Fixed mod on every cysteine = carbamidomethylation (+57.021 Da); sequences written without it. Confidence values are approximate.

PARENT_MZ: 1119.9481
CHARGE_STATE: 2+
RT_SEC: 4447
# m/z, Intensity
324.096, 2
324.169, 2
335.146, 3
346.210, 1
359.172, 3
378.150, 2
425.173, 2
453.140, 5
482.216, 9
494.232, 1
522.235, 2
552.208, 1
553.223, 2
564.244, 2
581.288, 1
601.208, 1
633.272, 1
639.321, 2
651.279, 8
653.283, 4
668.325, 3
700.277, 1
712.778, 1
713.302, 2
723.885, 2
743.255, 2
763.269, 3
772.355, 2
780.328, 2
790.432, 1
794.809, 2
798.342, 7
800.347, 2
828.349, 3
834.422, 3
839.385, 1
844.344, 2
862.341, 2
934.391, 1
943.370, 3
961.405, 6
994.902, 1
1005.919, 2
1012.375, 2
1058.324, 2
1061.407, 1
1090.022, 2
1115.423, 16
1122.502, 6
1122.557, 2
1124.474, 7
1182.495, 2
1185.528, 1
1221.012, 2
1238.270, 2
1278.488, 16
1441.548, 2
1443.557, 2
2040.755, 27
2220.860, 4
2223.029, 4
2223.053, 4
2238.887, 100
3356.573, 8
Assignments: 335.15 -> y2 +CR, 482.22 -> y3 +F, 581.29 -> y4 +V, 668.33 -> y5 +S, 828.35 -> y6 +C, 943.37 -> y7 +D, 1115.42 -> y9 +GD, 1278.49 -> y10 +Y, 1441.55 -> y11 +Y, 794.81 -> y12^2+ +F, 2040.76 -> y15 +CYE, 359.17 -> b3 +VVC, 522.24 -> b4 +Y, 651.28 -> b5 +E, 798.34 -> b6 +F, 961.41 -> b7 +Y, 1124.47 -> b8 +Y, 712.78 -> y11-NH3^2+, 1012.38 -> y15-NH3^2+, 1061.41 -> y16-H2O^2+, 633.27 -> b5-H2O, 780.33 -> b6-H2O, 2238.89 -> precursor, 453.14 -> internal CYE, 552.21 -> internal VCYE
Top hit: VVCYEFYYGDDCSVFCR
Probability correct: 99%
Modified residues: only the fixed ones | Calculated mass: 2237.8856 Da | Backbone bonds with an ion: 13 of 16 | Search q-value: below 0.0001 | Order not fixed by the main ion series: G9-D10, C16-R17

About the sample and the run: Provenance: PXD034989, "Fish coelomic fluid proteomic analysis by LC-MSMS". The digestion used trypsin. Run on timsTOF Pro.